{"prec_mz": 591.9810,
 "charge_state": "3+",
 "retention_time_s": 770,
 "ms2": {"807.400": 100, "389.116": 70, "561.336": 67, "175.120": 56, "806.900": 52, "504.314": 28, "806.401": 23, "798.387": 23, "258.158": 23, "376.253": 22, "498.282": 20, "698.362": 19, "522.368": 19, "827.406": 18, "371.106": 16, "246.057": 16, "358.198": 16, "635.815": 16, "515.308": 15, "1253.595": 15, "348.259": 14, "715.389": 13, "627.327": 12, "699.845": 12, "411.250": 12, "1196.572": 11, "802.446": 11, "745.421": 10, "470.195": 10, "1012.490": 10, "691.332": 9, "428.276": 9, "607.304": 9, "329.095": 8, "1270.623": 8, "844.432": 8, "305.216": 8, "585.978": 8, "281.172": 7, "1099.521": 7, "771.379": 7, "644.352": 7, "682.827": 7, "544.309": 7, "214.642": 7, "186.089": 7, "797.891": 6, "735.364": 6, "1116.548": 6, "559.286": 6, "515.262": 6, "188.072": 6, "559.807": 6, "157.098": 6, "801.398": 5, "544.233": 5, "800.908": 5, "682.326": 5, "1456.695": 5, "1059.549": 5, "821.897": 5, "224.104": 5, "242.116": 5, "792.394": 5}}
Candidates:
  (tmtpro)-AQGPSGQEAESPRR (0.99)
Modifications: a TMTpro tag on the N-terminus
Calculated mass: 1772.9090 Da
Precursor error: +6.8 ppm
Explained intensity: 56%
Cleavages seen: 12 of 13
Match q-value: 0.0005
Organism: Mus musculus
Precursor neutral mass: 1772.921 Da
Order not shown by the fragments: P12-R13
Matched peaks: y1 = 175.12; y3 = 428.28; y3^2 = 214.64; y4 = 515.31; y4^2 = 258.16; y5 = 644.35; y6 = 715.39; y6^2 = 358.20; y7 = 844.43; y9^2 = 515.26; y10 = 1116.55; y11^2 = 607.30; y12 = 1270.62; y12^2 = 635.82; y13^2 = 699.85; b1 = 376.25; b2 = 504.31; b3 = 561.34; b5 = 745.42; b6 = 802.45; b8 = 1059.55; y3-NH3 = 411.25; y4-NH3 = 498.28; y5-NH3 = 627.33; y6-NH3 = 698.36; y7-NH3 = 827.41; y9-NH3 = 1012.49; y10-NH3 = 1099.52; y11-NH3 = 1196.57; y12-NH3 = 1253.60; y13-NH3^2 = 691.33; b3-NH3 = 544.31; a1 = 348.26; p-H2O^3 = 585.98; internal QG = 186.09; internal GPS-H2O = 224.10; internal GPS = 242.12; whole tag = 305.22

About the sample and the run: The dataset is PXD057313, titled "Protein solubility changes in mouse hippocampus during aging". The biological material was derived from Mus musculus. The study examines how protein solubility changes in the mouse hippocampus during aging, profiling soluble and insoluble protein fractions. Samples from different ages and fractions were labelled with 18-plex TMT, pooled, and fractionated by basic pH reverse phase chromatography, so each run holds all conditions. The sample: run type: fraction series; material: hippocampus; fraction: 20. Protein cleavage by trypsin. Instrument: Orbitrap Exploris 480 (fragmentation by HCD).